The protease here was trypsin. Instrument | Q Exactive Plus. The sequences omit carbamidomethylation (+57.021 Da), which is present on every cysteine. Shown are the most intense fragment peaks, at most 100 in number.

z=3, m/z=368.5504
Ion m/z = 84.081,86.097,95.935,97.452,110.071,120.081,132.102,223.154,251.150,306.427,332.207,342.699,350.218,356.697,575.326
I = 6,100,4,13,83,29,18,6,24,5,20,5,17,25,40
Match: HLVPGAHFLL (prob. 99%)
Modified residues: none
Formula: C54H82N14O11
Monoisotopic mass: 1102.6287 Da
Explained intensity: 92%
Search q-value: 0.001
Precursor neutral mass: 1102.629 Da
Peptide ends: one end was not made by the enzyme
Labelled peaks: 86.097 = L/I immonium, 110.071 = H immonium, 120.081 = F immonium, 132.102 = y1, 223.154 = a2, 251.150 = b2, 332.207 = b3-H2O, 350.218 = b3, 356.697 = b7++, 575.326 = b6